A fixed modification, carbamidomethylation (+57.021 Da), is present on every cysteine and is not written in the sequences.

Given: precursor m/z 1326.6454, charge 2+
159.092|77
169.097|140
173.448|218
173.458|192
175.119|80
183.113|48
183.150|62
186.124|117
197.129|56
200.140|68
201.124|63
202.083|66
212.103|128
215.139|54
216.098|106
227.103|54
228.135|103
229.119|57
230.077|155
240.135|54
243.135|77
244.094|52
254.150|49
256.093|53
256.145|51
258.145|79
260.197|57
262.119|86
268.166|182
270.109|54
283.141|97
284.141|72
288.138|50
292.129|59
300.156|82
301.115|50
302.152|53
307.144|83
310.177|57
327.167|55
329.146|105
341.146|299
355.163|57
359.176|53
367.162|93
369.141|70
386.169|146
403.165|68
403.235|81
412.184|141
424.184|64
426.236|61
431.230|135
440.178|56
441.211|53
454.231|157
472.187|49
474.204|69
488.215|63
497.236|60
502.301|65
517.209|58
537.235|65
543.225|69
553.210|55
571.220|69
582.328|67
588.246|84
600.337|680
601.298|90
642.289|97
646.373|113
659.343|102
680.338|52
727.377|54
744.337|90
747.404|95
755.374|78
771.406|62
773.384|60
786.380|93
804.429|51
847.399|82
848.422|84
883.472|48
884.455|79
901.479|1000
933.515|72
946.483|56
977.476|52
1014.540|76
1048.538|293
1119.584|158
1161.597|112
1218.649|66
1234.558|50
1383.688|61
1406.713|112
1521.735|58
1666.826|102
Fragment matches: y8+ 901.479, y5+ 600.337, int(PNE) 341.146, int(PAV) 268.166, y10+ 1119.584, int(PNEL) 454.231, b2+ 230.077, b4+ 386.169, int(PAVY) 431.230, y13+ 1406.713, b3+ 329.146, int(PAVYID) 659.343, int(PGFPNE) 642.289, y6+ 747.404, b6+ 588.246, y8-NH3+ 884.455, b4-NH3+ 369.141, b6-NH3+ 571.220, int(DVGM) 403.165, y5-H2O+ 582.328, a2+ 202.083, y11+ 1218.649, int(FPNE) 488.215, b5+ 517.209, y14+ 1521.735, y2+ 260.197, int(APA) 240.135, int(VGMA) 359.176, int(MVA) 302.152, y7+ 804.429, int(VGM) 288.138, y8-H2O+ 883.472
Sequence: NDVGMAPAVYIDGMVAFPGFPNELK
Confidence in the match: 0.99
PTMs: none | Chemical formula: C121H182N28O35S2 | Error: -0.1 ppm | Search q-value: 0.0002 | Species: Fusobacterium nucleatum | Observed mass: 2651.276 Da

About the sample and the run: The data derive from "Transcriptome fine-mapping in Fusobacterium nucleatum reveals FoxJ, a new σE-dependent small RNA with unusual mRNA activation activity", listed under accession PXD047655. The sample originates from Fusobacterium nucleatum subsp. nucleatum ATCC 23726. Experimental condition: strain: ATCC 23726; material: cells; genome: NZ_CP028109.1. Proteolysis was carried out with trypsin. Acquisition details: instrument Orbitrap Fusion, fragmentation HCD.